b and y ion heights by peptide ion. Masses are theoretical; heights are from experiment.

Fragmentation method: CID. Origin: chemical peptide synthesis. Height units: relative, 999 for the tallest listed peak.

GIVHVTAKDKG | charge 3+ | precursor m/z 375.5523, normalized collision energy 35
	171.113 [50] <b2>
	310.174 [10] <y6++>
	319.161 [200] <y3>
	359.708 [30] <y7++>
	428.238 [180] <y8++>
	461.261 [20] <b9++>
	477.772 [999] <y9++>
	506.309 [30] <b5>
	619.341 [30] <y6>
	718.409 [40] <y7>

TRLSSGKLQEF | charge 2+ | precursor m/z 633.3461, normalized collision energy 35
	258.156 [155] <b2>
	295.129 [69] <y2>
	365.714 [69] <b7++>
	371.240 [138] <b3>
	404.714 [276] <y7++>
	422.256 [69] <b8++>
	423.187 [121] <y3>
	458.272 [190] <b4>
	486.285 [396] <b9++>
	504.772 [17] <y9++>
	536.271 [276] <y4>
	545.304 [207] <b5>
	550.807 [999] <b10++>
	582.822 [34] <y10++>
	602.326 [396] <b6>
	664.366 [52] <y5>
	721.388 [155] <y6>
	730.421 [603] <b7>
	808.420 [86] <y7>
	843.505 [551] <b8>
	895.452 [69] <y8>
	971.563 [310] <b9>
	1008.536 [86] <y9>

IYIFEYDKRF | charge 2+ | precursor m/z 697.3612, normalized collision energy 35
	277.155 [430] <b2>
	322.187 [70] <y2>
	364.690 [10] <y5++>
	390.239 [180] <b3>
	429.211 [40] <y6++>
	450.282 [999] <y3>
	502.745 [280] <y7++>
	537.307 [30] <b4>
	559.287 [839] <y8++>
	565.309 [150] <y4>
	614.822 [270] <b9++>
	640.819 [480] <y9++>
	666.350 [80] <b5>
	728.373 [340] <y5>
	829.413 [50] <b6>
	857.415 [460] <y6>
	944.440 [260] <b7>
	1004.484 [769] <y7>
	1072.535 [10] <b8>
	1117.568 [380] <y8>
	1280.631 [20] <y9>

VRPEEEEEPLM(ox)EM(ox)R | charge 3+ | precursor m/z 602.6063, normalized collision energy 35
	256.177 [70] <b2>
	322.154 [30] <y2>
	356.162 [20] <y5++>
	370.682 [20] <b6++>
	404.688 [999] <y6++>
	435.204 [130] <b7++>
	451.197 [100] <y3>
	469.210 [110] <y7++>
	482.272 [10] <b4>
	499.725 [939] <b8++>
	533.731 [160] <y8++>
	548.251 [110] <b9++>
	611.315 [40] <b5>
	678.311 [130] <b11++>
	711.316 [50] <y5>
	740.357 [80] <b6>
	742.832 [110] <b12++>
	775.821 [80] <y12++>
	808.369 [629] <y6>
	816.350 [70] <b13++>
	869.400 [140] <b7>
	937.412 [50] <y7>
	998.443 [490] <b8>
	1066.454 [20] <y8>

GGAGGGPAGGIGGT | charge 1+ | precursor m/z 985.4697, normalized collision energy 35
	300.130 [10] <b5>
	454.204 [20] <b7>
	461.235 [40] <y6>
	525.242 [130] <b8>
	582.263 [110] <b9>
	629.325 [559] <y8>
	639.284 [170] <b10>
	686.347 [400] <y9>
	743.368 [200] <y10>
	752.369 [999] <b11>
	800.390 [539] <y11>
	809.390 [450] <b12>
	866.411 [579] <b13>
	871.427 [230] <y12>
	928.448 [30] <y13>

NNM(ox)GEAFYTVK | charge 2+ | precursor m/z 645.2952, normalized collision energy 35
	229.093 [164] <b2>
	246.181 [68] <y2>
	347.229 [260] <y3>
	376.129 [178] <b3>
	433.150 [27] <b4>
	510.292 [479] <y4>
	531.252 [287] <y9++>
	562.193 [123] <b5>
	588.274 [356] <y10++>
	633.230 [82] <b6>
	657.361 [329] <y5>
	728.398 [520] <y6>
	780.298 [82] <b7>
	857.440 [137] <y7>
	914.462 [999] <y8>
	943.361 [96] <b8>
	1044.409 [55] <b9>
	1061.497 [383] <y9>
	1143.478 [82] <b10>